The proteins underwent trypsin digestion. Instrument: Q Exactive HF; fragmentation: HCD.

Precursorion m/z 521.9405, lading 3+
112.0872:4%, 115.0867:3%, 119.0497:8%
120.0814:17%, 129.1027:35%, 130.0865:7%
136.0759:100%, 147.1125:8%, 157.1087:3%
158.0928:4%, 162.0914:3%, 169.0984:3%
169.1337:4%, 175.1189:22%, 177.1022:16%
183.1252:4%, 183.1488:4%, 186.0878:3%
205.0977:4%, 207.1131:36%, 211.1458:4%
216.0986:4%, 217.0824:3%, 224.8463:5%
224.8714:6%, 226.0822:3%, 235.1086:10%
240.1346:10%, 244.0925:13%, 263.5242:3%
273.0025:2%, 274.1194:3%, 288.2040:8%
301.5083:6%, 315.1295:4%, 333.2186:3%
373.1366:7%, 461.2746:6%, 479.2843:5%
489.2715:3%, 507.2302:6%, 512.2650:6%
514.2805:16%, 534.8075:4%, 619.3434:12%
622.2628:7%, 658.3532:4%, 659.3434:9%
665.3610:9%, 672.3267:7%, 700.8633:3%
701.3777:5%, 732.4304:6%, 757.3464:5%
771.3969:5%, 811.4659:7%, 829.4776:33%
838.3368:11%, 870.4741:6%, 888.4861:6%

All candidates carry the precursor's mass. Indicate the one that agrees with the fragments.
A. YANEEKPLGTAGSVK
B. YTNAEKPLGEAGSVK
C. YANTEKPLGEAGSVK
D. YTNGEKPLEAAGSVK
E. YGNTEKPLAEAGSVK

(A)
Totals of matched b and y ions: 10 for A, 4 for B, 6 for C, 4 for D and 4 for E.

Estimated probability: 99%
Ions assigned:
- 129.1027: y1-H2O
- 130.0865: y1-NH3
- 136.0759: Y immonium
- 147.1125: y1
- 158.0928: AN-CO internal
- 183.1488: PL-CO internal
- 186.0878: AN internal
- 207.1131: a2
- 211.1458: PL internal
- 216.0986: AGS internal
- 226.0822: NE-H2O internal
- 235.1086: b2
- 244.0925: NE internal
- 315.1295: ANE internal
- 333.2186: y3
- 373.1366: NEE internal
- 461.2746: y5
- 479.2843: y10++
- 534.8075: y11-H2O++
- 619.3434: y7
- 665.3610: y13++
- 700.8633: y14++
- 732.4304: y8
- 811.4659: y9-H2O
- 829.4776: y9